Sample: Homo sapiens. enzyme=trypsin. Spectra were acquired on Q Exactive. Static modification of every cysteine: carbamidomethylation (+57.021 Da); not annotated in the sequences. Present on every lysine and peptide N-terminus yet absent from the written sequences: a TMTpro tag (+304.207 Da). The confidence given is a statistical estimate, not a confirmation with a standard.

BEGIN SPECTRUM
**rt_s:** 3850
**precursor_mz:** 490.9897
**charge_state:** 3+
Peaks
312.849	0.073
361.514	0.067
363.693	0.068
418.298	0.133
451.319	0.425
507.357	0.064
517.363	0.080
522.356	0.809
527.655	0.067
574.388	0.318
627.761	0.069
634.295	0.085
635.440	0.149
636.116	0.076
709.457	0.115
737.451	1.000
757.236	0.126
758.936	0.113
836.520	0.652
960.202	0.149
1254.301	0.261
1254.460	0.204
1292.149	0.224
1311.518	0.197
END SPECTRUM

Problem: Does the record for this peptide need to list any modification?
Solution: No, none to report.

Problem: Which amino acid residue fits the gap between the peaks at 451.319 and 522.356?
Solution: The observed gap, 71.037, agrees with the residue mass of alanine (A), 71.037.

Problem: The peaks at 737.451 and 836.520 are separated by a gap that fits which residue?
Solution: Observed 99.069, residue mass 99.068, matched to valine (V).

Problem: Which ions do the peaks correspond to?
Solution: 451.32 = y1 +K, 522.36 = y2 +A, 635.44 = y3 +L, 418.30 = b1 +I, 517.36 = b2 +V, 574.39 = b3 +G, 737.45 = b4 +Y, 836.52 = b5 +V, 709.46 = a4

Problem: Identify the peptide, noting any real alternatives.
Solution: IVGYVLAK (near certain)